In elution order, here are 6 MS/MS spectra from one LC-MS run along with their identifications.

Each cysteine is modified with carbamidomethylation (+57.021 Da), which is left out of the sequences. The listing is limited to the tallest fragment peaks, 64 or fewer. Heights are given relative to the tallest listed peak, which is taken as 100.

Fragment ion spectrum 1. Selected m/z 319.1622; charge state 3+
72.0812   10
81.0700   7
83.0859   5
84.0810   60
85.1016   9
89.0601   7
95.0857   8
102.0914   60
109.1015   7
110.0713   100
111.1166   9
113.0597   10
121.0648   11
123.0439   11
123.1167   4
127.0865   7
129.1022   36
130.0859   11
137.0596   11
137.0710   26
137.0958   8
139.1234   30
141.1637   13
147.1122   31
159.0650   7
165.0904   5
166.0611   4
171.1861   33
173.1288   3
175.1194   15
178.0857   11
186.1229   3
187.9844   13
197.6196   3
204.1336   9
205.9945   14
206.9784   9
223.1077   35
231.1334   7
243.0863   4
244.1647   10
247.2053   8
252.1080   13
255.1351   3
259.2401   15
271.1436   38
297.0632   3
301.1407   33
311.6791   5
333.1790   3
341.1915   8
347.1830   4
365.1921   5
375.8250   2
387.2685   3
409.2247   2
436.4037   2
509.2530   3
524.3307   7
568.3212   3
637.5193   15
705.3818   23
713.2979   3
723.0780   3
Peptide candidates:
- SYHNLHGK 0.98
Assignments:
72.0812   10 <?>
81.0700   7 <?>
83.0859   5 <?>
84.0810   60 <imm. K-NH3>
85.1016   9 <?>
89.0601   7 <?>
95.0857   8 <?>
102.0914   60 <?>
109.1015   7 <?>
110.0713   100 <imm. H>
111.1166   9 <?>
113.0597   10 <?>
121.0648   11 <?>
123.0439   11 <?>
123.1167   4 <?>
127.0865   7 <?>
129.1022   36 <y1-H2O>
130.0859   11 <y1-NH3>
137.0596   11 <?>
137.0710   26 <?>
137.0958   8 <?>
139.1234   30 <?>
141.1637   13 <?>
147.1122   31 <y1>
159.0650   7 <?>
165.0904   5 <?>
166.0611   4 <?>
171.1861   33 <?>
173.1288   3 <?>
175.1194   15 <?>
178.0857   11 <?>
186.1229   3 <y2-H2O>
187.9844   13 <?>
197.6196   3 <?>
204.1336   9 <y2>
205.9945   14 <?>
206.9784   9 <?>
223.1077   35 <a2>
231.1334   7 <?>
243.0863   4 <?>
244.1647   10 <?>
247.2053   8 <?>
252.1080   13 <?>
255.1351   3 <?>
259.2401   15 <?>
271.1436   38 <?>
297.0632   3 <?>
301.1407   33 <?>
311.6791   5 <?>
333.1790   3 <?>
341.1915   8 <y3>
347.1830   4 <?>
365.1921   5 <int HNL>
375.8250   2 <?>
387.2685   3 <?>
409.2247   2 <?>
436.4037   2 <?>
509.2530   3 <?>
524.3307   7 <?>
568.3212   3 <y5>
637.5193   15 <?>
705.3818   23 <y6>
713.2979   3 <?>
723.0780   3 <?>

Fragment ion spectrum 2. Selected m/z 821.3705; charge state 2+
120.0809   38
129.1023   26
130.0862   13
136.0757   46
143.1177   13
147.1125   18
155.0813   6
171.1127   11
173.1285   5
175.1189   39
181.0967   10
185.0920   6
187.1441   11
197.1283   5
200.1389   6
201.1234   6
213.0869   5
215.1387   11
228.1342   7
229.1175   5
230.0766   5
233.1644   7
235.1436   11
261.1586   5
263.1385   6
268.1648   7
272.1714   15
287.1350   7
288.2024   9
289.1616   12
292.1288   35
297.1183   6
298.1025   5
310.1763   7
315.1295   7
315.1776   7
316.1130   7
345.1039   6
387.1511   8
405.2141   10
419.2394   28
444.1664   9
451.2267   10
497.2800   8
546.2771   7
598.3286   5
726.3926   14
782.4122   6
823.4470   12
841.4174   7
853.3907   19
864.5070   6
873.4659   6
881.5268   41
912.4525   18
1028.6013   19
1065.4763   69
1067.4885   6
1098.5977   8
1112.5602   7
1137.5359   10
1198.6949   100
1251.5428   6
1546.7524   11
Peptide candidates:
- VYQADPDCYNGAIR 0.90
Protein: Nuclear movement protein related (A0A3Q0KLF0)
Assignments:
120.0809   38 <?>
129.1023   26 <?>
130.0862   13 <?>
136.0757   46 <imm. Y>
143.1177   13 <?>
147.1125   18 <?>
155.0813   6 <?>
171.1127   11 <?>
173.1285   5 <?>
175.1189   39 <y1>
181.0967   10 <?>
185.0920   6 <?>
187.1441   11 <?>
197.1283   5 <?>
200.1389   6 <?>
201.1234   6 <?>
213.0869   5 <?>
215.1387   11 <?>
228.1342   7 <?>
229.1175   5 <?>
230.0766   5 <?>
233.1644   7 <?>
235.1436   11 <a2>
261.1586   5 <?>
263.1385   6 <b2>
268.1648   7 <?>
272.1714   15 <?>
287.1350   7 <?>
288.2024   9 <y2>
289.1616   12 <?>
292.1288   35 <?>
297.1183   6 <?>
298.1025   5 <?>
310.1763   7 <?>
315.1295   7 <int QAD>
315.1776   7 <?>
316.1130   7 <?>
345.1039   6 <?>
387.1511   8 <?>
405.2141   10 <?>
419.2394   28 <?>
444.1664   9 <?>
451.2267   10 <?>
497.2800   8 <?>
546.2771   7 <?>
598.3286   5 <?>
726.3926   14 <?>
782.4122   6 <?>
823.4470   12 <?>
841.4174   7 <?>
853.3907   19 <y7>
864.5070   6 <?>
873.4659   6 <?>
881.5268   41 <?>
912.4525   18 <?>
1028.6013   19 <?>
1065.4763   69 <y9>
1067.4885   6 <?>
1098.5977   8 <?>
1112.5602   7 <?>
1137.5359   10 <?>
1198.6949   100 <?>
1251.5428   6 <y11>
1546.7524   11 <?>

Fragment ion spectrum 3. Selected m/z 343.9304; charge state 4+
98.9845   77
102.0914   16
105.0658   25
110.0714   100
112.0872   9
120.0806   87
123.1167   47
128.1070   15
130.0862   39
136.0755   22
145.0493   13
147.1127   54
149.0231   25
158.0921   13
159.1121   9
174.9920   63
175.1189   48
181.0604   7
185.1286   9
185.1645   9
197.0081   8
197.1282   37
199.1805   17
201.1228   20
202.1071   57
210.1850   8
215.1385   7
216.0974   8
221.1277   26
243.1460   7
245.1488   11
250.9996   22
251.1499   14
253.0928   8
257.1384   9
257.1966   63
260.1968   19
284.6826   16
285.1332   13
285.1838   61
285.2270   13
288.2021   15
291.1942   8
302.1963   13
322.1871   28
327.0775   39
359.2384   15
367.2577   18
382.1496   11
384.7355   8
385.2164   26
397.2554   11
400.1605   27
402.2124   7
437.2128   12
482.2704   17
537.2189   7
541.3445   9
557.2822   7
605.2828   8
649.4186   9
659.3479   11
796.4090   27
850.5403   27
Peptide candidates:
- SQLTFHFDHLK 0.99
Protein: F-actin-capping protein subunit alpha (G4LVU9)
Assignments:
98.9845   77 <?>
102.0914   16 <?>
105.0658   25 <?>
110.0714   100 <imm. H>
112.0872   9 <?>
120.0806   87 <imm. F>
123.1167   47 <?>
128.1070   15 <?>
130.0862   39 <y1-NH3>
136.0755   22 <?>
145.0493   13 <?>
147.1127   54 <y1>
149.0231   25 <?>
158.0921   13 <?>
159.1121   9 <?>
174.9920   63 <?>
175.1189   48 <?>
181.0604   7 <?>
185.1286   9 <?>
185.1645   9 <?>
197.0081   8 <?>
197.1282   37 <?>
199.1805   17 <?>
201.1228   20 <?>
202.1071   57 <?>
210.1850   8 <?>
215.1385   7 <?>
216.0974   8 <b2>
221.1277   26 <?>
243.1460   7 <?>
245.1488   11 <?>
250.9996   22 <?>
251.1499   14 <?>
253.0928   8 <?>
257.1384   9 <?>
257.1966   63 <?>
260.1968   19 <y2>
284.6826   16 <?>
285.1332   13 <?>
285.1838   61 <?>
285.2270   13 <?>
288.2021   15 <?>
291.1942   8 <?>
302.1963   13 <?>
322.1871   28 <?>
327.0775   39 <?>
359.2384   15 <?>
367.2577   18 <?>
382.1496   11 <?>
384.7355   8 <?>
385.2164   26 <?>
397.2554   11 <y3>
400.1605   27 <int HFD>
402.2124   7 <?>
437.2128   12 <?>
482.2704   17 <?>
537.2189   7 <int HFDH>
541.3445   9 <?>
557.2822   7 <?>
605.2828   8 <b10-NH3++>
649.4186   9 <?>
659.3479   11 <y5>
796.4090   27 <y6>
850.5403   27 <?>

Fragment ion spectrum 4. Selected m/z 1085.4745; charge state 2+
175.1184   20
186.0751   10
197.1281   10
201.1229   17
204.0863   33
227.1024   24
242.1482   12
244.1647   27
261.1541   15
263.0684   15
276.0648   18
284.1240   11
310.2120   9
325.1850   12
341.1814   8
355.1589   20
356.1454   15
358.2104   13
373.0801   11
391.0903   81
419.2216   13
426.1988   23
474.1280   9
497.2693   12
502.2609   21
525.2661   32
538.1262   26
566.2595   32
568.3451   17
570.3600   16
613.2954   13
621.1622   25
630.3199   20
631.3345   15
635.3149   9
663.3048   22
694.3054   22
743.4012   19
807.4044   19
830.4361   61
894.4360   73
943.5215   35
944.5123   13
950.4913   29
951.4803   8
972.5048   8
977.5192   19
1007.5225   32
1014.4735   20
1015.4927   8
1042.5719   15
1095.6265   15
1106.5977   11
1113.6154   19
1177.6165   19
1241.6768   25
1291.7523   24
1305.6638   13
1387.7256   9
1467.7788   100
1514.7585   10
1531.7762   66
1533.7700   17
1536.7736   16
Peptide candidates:
- CDDM[Oxidation]TPEGAAVISLQM[Oxidation]GTNK 0.99
Protein: Calponin (A0A3Q0KL35)
Assignments:
175.1184   20 <?>
186.0751   10 <?>
197.1281   10 <?>
201.1229   17 <?>
204.0863   33 <?>
227.1024   24 <?>
242.1482   12 <int AAV>
244.1647   27 <?>
261.1541   15 <y2>
263.0684   15 <?>
276.0648   18 <b2>
284.1240   11 <int PEG>
310.2120   9 <?>
325.1850   12 <?>
341.1814   8 <?>
355.1589   20 <int PEGA>
356.1454   15 <?>
358.2104   13 <?>
373.0801   11 <b3-H2O>
391.0903   81 <b3>
419.2216   13 <y4>
426.1988   23 <int PEGAA>
474.1280   9 <b4-CH4SO>
497.2693   12 <?>
502.2609   21 <y5-CH4SO>
525.2661   32 <int PEGAAV>
538.1262   26 <b4>
566.2595   32 <y5>
568.3451   17 <?>
570.3600   16 <?>
613.2954   13 <?>
621.1622   25 <b5-H2O>
630.3199   20 <y6-CH4SO>
631.3345   15 <?>
635.3149   9 <?>
663.3048   22 <?>
694.3054   22 <y6>
743.4012   19 <y7-CH4SO>
807.4044   19 <y7>
830.4361   61 <y8-CH4SO>
894.4360   73 <y8>
943.5215   35 <y9-CH4SO>
944.5123   13 <?>
950.4913   29 <?>
951.4803   8 <?>
972.5048   8 <?>
977.5192   19 <?>
1007.5225   32 <y9>
1014.4735   20 <?>
1015.4927   8 <?>
1042.5719   15 <?>
1095.6265   15 <?>
1106.5977   11 <y10>
1113.6154   19 <?>
1177.6165   19 <y11>
1241.6768   25 <y13-CH4SO>
1291.7523   24 <?>
1305.6638   13 <y13>
1387.7256   9 <?>
1467.7788   100 <y15-CH4SO>
1514.7585   10 <y15-NH3>
1531.7762   66 <y15>
1533.7700   17 <?>
1536.7736   16 <?>

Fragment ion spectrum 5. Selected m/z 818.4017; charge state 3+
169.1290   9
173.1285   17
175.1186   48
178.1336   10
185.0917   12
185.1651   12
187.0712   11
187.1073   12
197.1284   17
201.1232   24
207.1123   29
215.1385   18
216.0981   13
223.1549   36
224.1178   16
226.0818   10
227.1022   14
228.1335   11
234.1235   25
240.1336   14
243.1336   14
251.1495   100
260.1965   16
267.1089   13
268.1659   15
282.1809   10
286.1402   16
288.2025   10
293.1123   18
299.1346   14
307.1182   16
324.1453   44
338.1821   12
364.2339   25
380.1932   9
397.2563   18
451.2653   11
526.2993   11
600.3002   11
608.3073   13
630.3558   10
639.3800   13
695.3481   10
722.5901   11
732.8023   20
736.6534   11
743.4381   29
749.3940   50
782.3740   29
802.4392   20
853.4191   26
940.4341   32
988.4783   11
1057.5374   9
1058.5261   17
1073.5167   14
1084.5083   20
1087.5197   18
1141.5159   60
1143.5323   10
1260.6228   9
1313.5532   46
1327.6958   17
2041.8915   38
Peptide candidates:
- LHISPSNMANQNTNEYLEHIK 0.99
Assignments:
169.1290   9 <?>
173.1285   17 <?>
175.1186   48 <?>
178.1336   10 <?>
185.0917   12 <?>
185.1651   12 <?>
187.0712   11 <?>
187.1073   12 <?>
197.1284   17 <?>
201.1232   24 <?>
207.1123   29 <?>
215.1385   18 <?>
216.0981   13 <?>
223.1549   36 <a2>
224.1178   16 <?>
226.0818   10 <?>
227.1022   14 <?>
228.1335   11 <?>
234.1235   25 <?>
240.1336   14 <?>
243.1336   14 <?>
251.1495   100 <b2>
260.1965   16 <y2>
267.1089   13 <?>
268.1659   15 <?>
282.1809   10 <?>
286.1402   16 <?>
288.2025   10 <?>
293.1123   18 <?>
299.1346   14 <int PSN>
307.1182   16 <?>
324.1453   44 <?>
338.1821   12 <int HIS>
364.2339   25 <b3>
380.1932   9 <int LEH>
397.2563   18 <y3>
451.2653   11 <b4>
526.2993   11 <y4>
600.3002   11 <?>
608.3073   13 <?>
630.3558   10 <?>
639.3800   13 <y5>
695.3481   10 <?>
722.5901   11 <?>
732.8023   20 <?>
736.6534   11 <?>
743.4381   29 <?>
749.3940   50 <b7>
782.3740   29 <?>
802.4392   20 <y6>
853.4191   26 <?>
940.4341   32 <?>
988.4783   11 <?>
1057.5374   9 <?>
1058.5261   17 <?>
1073.5167   14 <?>
1084.5083   20 <?>
1087.5197   18 <?>
1141.5159   60 <?>
1143.5323   10 <?>
1260.6228   9 <y10>
1313.5532   46 <?>
1327.6958   17 <?>
2041.8915   38 <?>

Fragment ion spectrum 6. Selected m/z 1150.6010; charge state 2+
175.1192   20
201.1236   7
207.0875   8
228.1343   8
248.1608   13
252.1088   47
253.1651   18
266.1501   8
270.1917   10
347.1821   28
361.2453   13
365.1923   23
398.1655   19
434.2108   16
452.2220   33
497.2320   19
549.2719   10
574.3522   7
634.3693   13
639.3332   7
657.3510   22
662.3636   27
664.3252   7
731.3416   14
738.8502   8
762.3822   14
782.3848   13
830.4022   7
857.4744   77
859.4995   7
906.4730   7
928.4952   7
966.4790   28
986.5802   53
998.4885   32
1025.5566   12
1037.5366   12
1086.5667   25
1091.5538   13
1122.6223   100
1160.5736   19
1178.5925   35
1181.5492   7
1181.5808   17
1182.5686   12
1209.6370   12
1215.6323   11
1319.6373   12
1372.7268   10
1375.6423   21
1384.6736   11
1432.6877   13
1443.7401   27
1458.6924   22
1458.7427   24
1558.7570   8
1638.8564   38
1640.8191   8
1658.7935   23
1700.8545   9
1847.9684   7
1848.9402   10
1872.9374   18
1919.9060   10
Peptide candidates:
- HNISPLPFGQSPPAPGENVLTK 0.99
Protein: Putative pdz and lim domain protein (G4VPH8)
Assignments:
175.1192   20 <?>
201.1236   7 <int IS>
207.0875   8 <?>
228.1343   8 <int NI>
248.1608   13 <y2>
252.1088   47 <b2>
253.1651   18 <?>
266.1501   8 <int PPA>
270.1917   10 <?>
347.1821   28 <b3-H2O>
361.2453   13 <y3>
365.1923   23 <b3>
398.1655   19 <int PGEN>
434.2108   16 <b4-H2O>
452.2220   33 <b4>
497.2320   19 <int PGENV>
549.2719   10 <b5>
574.3522   7 <y5>
634.3693   13 <a6>
639.3332   7 <?>
657.3510   22 <?>
662.3636   27 <b6>
664.3252   7 <?>
731.3416   14 <?>
738.8502   8 <?>
762.3822   14 <b15-NH3++>
782.3848   13 <?>
830.4022   7 <?>
857.4744   77 <y8>
859.4995   7 <?>
906.4730   7 <b8>
928.4952   7 <y9>
966.4790   28 <?>
986.5802   53 <?>
998.4885   32 <?>
1025.5566   12 <y10>
1037.5366   12 <?>
1086.5667   25 <?>
1091.5538   13 <b10>
1122.6223   100 <y11>
1160.5736   19 <b11-H2O>
1178.5925   35 <b11>
1181.5492   7 <?>
1181.5808   17 <?>
1182.5686   12 <?>
1209.6370   12 <y12>
1215.6323   11 <?>
1319.6373   12 <?>
1372.7268   10 <b13>
1375.6423   21 <?>
1384.6736   11 <?>
1432.6877   13 <?>
1443.7401   27 <b14>
1458.6924   22 <?>
1458.7427   24 <?>
1558.7570   8 <?>
1638.8564   38 <y16>
1640.8191   8 <?>
1658.7935   23 <?>
1700.8545   9 <?>
1847.9684   7 <?>
1848.9402   10 <?>
1872.9374   18 <?>
1919.9060   10 <?>

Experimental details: The analysed material came from Schistosoma mansoni. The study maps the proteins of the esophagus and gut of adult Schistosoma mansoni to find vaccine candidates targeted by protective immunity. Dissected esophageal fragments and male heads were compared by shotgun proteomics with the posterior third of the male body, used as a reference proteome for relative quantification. Conditions of this sample: material: male posterior third (back end); time: adult, 45 days after mouse infection; sex: male. Proteolysis: trypsin.